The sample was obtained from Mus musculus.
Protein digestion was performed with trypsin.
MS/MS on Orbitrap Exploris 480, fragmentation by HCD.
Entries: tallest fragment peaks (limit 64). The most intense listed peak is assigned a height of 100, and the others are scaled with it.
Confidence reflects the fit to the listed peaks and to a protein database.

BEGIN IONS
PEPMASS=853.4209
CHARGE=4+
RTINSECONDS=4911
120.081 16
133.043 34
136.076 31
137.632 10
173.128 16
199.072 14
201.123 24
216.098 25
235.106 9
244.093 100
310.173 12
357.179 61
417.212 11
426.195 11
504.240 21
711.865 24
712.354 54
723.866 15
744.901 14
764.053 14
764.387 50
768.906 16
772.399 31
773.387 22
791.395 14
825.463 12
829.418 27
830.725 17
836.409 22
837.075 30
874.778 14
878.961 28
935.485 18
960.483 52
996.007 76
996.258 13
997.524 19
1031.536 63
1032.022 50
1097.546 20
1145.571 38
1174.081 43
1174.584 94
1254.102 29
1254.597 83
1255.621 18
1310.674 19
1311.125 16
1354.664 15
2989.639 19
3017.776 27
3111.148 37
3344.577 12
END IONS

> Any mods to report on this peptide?
Yes, it bears carbamidomethylation on C9.

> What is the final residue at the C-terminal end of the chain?
That is lysine (K).

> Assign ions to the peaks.
immonium F: 120.08
immonium C(cam): 133.04
immonium Y: 136.08
SL-CO internal: 173.13
SL internal: 201.12
a2+: 216.10
FS internal: 235.11
b2+: 244.09
y2+: 310.17
b3+: 357.18
b4+: 504.24
y12++: 723.87
y20+++: 764.05
y13++: 772.40
b7-H2O+: 773.39
b7+: 791.40
y14++: 829.42
y22+++: 836.41
y15++: 878.96
y16++: 960.48
y17++: 996.01
y18++: 1031.54
y20++: 1145.57
y21++: 1174.08
y21++ isotope: 1174.58
y22++: 1254.10
y22++ isotope: 1254.60

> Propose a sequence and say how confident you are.
NEIFSLSLC[+57.0215]GPMAAYVNPHGYVHETLTVYK, near certain

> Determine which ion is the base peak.
The signal at m/z 244.093 corresponds to b2+, namely the first 2 residues (NE), charge 1+.

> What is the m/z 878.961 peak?
The identity of the m/z 878.961 peak is y15++: the last 15 residues (VNPHGYVHETLTVYK), charge 2+.